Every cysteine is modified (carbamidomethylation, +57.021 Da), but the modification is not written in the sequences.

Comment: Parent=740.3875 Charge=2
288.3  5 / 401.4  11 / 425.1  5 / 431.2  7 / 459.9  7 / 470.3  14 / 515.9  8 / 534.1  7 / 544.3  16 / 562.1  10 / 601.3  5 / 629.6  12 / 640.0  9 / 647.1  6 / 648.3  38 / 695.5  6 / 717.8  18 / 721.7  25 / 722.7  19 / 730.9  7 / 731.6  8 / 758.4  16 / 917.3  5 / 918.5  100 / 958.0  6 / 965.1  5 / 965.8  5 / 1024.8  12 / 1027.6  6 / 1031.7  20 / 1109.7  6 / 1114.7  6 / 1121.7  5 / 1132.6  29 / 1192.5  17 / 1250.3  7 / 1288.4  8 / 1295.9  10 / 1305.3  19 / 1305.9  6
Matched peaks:
288.3  y2 +IR
401.4  y3 +I
629.6  y5 +NN
758.4  y6 +E
918.5  y7 +C
459.9  y7^2+
1031.7  y8 +I
1132.6  y9 +T
1295.9  y10 +Y
648.3  y10^2+
965.8  b8
1192.5  b10 +NI
1305.9  b11 +I
1114.7  y9-18
431.2  b4-18
544.3  b5-18
731.6  precursor-18^2+
Putative IDs:
#1 AIYTICENNIIR 99%
Modifications: only the fixed ones; Molecular formula: C64H106N18O20S; Calculated monoisotopic mass: 1478.7551 Da; Intensity explained: 59%; Cleavages seen: 10 of 11; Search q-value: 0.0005; Protein: Clostridial hydrophobic W (FXB42_06730, A0A5D0WQQ7); Taxon: Acetobacterium wieringae; Observed mass: 1478.760 Da

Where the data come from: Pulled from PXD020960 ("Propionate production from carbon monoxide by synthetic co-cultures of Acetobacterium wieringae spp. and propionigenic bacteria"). Species in the dataset: Acetobacterium wieringae and Anaerotignum neopropionicum DSM 3847. Conditions of this sample: strain: Acetobacterium wieringae strain JM + Anaerotignum neopropionicum DSM 3847; material: cell pellet; treatment: carbon monoxide with 20 mM acetate; medium: basal medium with 1 mM formate, 0.1 g/L yeast extract, 20 mM acetate, CO/N2/CO2 (50:30:20) headspace; time: day 15; extract: SDS lysate, in-gel trypsin digest; fraction: gel slice 3. Digestion protease: trypsin. The instrument was LTQ Orbitrap, and the fragmentation method was CID. Fragment masses are of low resolution, good to about 0.5 m/z.